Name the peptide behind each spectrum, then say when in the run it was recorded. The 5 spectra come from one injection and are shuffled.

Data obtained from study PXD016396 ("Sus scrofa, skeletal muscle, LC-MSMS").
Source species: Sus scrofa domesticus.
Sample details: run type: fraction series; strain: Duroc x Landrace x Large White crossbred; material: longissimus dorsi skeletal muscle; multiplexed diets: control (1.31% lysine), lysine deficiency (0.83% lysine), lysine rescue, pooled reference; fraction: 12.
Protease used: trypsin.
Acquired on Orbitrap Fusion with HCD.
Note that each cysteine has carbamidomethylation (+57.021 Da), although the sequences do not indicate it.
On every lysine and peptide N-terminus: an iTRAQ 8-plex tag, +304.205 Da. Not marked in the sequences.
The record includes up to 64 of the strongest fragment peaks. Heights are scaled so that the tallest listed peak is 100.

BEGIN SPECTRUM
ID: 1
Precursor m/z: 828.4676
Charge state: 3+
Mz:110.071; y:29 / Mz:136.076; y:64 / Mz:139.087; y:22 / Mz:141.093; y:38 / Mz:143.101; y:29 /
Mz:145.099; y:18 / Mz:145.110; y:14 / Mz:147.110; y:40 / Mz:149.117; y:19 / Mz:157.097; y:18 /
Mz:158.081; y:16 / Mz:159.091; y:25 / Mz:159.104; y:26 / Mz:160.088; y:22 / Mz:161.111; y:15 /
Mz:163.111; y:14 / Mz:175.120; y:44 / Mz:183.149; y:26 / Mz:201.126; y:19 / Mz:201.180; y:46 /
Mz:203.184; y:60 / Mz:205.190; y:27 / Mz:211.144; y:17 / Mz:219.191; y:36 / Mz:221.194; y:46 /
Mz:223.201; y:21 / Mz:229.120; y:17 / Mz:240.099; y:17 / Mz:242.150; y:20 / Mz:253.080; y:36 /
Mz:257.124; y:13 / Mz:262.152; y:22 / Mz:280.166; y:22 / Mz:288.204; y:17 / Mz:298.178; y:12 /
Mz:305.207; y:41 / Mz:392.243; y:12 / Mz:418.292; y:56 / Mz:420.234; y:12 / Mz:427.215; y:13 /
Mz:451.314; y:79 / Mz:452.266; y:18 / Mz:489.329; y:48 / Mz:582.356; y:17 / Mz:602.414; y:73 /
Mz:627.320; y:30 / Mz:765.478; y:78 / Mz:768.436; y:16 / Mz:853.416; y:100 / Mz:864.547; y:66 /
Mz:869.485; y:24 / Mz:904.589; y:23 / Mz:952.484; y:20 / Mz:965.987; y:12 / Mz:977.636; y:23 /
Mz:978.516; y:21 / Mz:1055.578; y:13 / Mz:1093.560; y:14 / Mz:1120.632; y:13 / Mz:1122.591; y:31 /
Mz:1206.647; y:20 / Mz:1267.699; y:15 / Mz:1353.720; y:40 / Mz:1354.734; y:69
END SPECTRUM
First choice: LALYVLQQQGLVPEHVESR (99%)
Peak identities:
110.071,Imm-H
136.076,Imm-Y
175.120,y1+
262.152,y2+
418.292,b1+
427.215,y7++
489.329,b2+
602.414,b3+
627.320,y5+
765.478,b4+
853.416,y7+
864.547,b5+
952.484,y8+
977.636,b6+
1122.591,y10+
tR = 63.9 min

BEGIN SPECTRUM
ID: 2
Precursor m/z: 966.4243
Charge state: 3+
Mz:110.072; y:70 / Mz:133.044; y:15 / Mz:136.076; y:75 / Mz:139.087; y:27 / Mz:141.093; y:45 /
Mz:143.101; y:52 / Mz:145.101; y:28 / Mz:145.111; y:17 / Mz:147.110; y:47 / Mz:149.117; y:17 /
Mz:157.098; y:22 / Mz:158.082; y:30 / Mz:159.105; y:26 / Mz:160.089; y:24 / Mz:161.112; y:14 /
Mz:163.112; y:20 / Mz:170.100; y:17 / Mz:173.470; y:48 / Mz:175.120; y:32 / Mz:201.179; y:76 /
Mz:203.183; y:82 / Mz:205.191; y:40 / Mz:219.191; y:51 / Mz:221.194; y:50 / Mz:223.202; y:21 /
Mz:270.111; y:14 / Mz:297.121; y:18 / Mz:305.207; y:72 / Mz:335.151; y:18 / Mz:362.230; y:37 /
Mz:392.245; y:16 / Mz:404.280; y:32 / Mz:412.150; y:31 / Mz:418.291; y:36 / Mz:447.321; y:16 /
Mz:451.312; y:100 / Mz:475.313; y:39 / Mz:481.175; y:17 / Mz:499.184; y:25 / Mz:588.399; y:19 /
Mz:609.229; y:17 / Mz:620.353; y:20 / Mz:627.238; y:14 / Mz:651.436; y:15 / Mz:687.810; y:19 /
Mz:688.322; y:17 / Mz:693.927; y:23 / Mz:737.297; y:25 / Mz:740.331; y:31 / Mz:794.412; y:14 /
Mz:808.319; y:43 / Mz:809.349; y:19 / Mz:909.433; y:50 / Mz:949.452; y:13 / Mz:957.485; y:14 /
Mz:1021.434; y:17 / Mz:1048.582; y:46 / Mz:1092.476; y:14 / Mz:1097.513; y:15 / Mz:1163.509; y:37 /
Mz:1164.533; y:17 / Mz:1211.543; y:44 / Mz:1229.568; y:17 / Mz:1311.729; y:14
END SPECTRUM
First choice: SLDSSDMGNYTCVAANVAGSEECR (99%)
Peak identities:
133.044,Imm-C(cam)
136.076,Imm-Y
175.120,y1+
297.121,y4++
335.151,y2+
392.245,b1+
620.353,b3+
737.297,y6+
794.412,b5+
808.319,y7+
909.433,b6+
1021.434,y9+
1092.476,y10+
1097.513,b8+
1163.509,y11+
1211.543,b9+
tR = 56.6 min

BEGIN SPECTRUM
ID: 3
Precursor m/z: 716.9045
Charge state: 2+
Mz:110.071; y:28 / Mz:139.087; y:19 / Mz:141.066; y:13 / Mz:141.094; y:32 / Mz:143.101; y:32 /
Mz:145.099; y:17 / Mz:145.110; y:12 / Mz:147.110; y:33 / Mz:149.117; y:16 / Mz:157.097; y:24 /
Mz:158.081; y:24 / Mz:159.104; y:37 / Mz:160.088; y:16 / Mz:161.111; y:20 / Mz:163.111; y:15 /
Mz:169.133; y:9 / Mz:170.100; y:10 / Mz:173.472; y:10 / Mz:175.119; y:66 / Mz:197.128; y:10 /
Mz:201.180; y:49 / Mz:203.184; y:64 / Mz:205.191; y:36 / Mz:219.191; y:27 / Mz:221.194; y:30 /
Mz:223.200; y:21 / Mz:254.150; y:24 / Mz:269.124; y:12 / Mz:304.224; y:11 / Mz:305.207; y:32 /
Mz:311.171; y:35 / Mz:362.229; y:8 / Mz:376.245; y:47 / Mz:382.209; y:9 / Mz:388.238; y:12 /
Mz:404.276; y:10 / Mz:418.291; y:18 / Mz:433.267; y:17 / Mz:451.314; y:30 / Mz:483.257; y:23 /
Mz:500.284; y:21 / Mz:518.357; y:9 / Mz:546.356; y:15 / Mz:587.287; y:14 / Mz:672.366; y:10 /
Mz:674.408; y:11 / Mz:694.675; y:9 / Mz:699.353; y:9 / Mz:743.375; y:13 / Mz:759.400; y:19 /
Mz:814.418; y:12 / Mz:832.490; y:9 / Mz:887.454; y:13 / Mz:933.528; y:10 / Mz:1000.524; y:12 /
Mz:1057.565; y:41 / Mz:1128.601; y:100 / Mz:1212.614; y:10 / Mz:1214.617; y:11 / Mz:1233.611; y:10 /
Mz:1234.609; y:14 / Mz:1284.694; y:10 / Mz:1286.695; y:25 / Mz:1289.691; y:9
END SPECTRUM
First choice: AGLQSATPVER (99%)
Peak identities:
175.119,y1+
376.245,b1+
433.267,b2+
483.257,y4-NH3+
500.284,y4+
518.357,a3+
546.356,b3+
672.366,y6+
674.408,b4+
759.400,y7+
832.490,b6+
887.454,y8+
933.528,b7+
1000.524,y9+
1057.565,y10+
tR = 28.3 min

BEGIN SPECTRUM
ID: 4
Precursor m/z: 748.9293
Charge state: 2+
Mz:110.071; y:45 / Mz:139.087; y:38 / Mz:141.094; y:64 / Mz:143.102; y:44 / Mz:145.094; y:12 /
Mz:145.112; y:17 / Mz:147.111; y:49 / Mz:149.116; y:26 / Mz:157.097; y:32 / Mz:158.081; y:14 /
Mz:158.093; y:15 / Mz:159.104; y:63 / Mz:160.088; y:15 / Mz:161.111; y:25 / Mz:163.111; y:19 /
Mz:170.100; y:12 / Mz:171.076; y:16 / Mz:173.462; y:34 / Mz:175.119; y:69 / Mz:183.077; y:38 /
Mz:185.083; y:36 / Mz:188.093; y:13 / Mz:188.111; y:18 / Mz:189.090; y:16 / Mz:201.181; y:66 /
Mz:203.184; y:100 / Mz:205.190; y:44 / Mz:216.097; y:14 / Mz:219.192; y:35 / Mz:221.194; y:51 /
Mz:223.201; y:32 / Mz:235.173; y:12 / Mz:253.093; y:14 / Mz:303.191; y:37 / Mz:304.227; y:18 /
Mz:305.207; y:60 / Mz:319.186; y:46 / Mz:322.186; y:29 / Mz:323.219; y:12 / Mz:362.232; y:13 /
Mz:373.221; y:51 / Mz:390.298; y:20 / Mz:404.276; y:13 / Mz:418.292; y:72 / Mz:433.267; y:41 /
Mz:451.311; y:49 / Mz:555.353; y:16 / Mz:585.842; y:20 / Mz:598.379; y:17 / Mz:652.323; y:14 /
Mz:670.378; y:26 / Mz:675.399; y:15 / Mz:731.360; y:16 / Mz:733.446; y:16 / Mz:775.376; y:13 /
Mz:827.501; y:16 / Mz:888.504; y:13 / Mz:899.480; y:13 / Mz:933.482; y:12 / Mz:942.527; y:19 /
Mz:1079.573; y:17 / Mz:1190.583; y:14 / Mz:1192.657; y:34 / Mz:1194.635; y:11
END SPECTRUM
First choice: IHDTQFK (98%)
Peak identities:
110.071,Imm-H
390.298,a1+
418.292,b1+
451.311,y1+
555.353,b2+
598.379,y2+
670.378,b3+
827.501,y4+
899.480,b5+
942.527,y5+
1079.573,y6+
tR = 27.2 min

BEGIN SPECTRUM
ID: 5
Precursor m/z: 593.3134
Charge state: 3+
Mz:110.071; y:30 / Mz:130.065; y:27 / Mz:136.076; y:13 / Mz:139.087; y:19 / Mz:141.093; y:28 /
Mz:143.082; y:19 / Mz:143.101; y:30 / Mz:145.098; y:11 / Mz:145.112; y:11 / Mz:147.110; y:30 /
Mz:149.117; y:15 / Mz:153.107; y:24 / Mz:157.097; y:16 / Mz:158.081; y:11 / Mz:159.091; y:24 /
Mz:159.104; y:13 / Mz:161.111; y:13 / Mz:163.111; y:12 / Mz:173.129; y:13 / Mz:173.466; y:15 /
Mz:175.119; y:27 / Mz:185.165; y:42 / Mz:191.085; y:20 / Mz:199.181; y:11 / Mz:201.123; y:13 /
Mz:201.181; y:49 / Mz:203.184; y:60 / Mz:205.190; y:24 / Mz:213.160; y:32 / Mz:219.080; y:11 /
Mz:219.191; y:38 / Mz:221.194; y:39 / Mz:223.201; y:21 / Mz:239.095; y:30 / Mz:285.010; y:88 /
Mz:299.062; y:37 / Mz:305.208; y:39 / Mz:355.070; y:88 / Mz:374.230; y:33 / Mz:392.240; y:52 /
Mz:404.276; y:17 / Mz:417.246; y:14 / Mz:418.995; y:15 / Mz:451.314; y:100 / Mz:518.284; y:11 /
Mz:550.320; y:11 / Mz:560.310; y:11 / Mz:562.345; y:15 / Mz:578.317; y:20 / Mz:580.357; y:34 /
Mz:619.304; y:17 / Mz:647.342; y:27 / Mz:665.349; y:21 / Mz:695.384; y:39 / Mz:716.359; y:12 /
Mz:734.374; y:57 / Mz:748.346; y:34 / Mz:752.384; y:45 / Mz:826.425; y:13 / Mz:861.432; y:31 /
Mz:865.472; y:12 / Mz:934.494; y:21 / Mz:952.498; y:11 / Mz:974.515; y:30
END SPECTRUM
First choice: SWSSLSMDEK (99%)
Peak identities:
159.091,Imm-W
305.208,tag ion
392.240,b1+
451.314,y1+
550.320,a2+
560.310,b2-H2O+
562.345,y2-H2O+
578.317,b2+
580.357,y2+
647.342,b3-H2O+
665.349,b3+
695.384,y3+
734.374,b4-H2O+
752.384,b4+
826.425,y4+
865.472,b5+
934.494,b6-H2O+
952.498,b6+
tR = 48.3 min